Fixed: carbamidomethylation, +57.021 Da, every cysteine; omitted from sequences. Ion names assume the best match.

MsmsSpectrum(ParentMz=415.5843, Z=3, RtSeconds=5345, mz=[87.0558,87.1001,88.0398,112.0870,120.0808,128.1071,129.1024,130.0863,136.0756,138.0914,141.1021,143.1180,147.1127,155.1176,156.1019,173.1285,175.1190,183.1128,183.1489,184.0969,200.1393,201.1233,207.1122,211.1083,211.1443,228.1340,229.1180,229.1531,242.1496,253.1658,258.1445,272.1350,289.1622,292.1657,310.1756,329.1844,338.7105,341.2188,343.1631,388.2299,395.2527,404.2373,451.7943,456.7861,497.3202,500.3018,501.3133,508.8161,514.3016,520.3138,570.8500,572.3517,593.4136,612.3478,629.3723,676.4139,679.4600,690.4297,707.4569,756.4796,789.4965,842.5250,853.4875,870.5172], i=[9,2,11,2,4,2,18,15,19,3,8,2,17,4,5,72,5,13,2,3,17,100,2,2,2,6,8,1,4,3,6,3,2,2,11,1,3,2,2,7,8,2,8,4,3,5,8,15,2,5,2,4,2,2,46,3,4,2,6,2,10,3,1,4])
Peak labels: 201.12 -> a2, 136.08 -> Y immonium, 129.10 -> y1-H2O, 200.14 -> int(LN-CO), 147.11 -> y1, 130.09 -> y1-NH3, 508.82 -> y8++, 310.18 -> y2, 88.04 -> a1, 789.50 -> y6, 87.06 -> N immonium, 451.79 -> y7++, 229.12 -> b2, 395.25 -> y6++, 228.13 -> int(LN), 500.30 -> y8-NH3++, 520.31 -> y4, 338.71 -> y5++, 676.41 -> y5, 497.32 -> int(NLLR), 183.15 -> int(PI-CO), 211.14 -> int(PI), 112.09 -> R-NH3 immonium, 292.17 -> y2-H2O, 343.16 -> b3, 211.11 -> b2-H2O, 341.22 -> int(LNL)
Sequences that fit:
* DLNLLRPIYK 99%
Mods: none
Calculated monoisotopic mass: 1243.7289 Da
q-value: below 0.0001
Protein match: S-adenosylmethionine synthase (NEMVEDRAFT_v1g181936, A7RTZ9)
Location: 397-406
Organism: Nematostella vectensis
Neutral mass: 1243.731 Da

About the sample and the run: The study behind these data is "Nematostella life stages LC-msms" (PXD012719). The biological material was derived from Nematostella vectensis. Digestion: trypsin. Mass spectrometer Q Exactive, fragmentation HCD.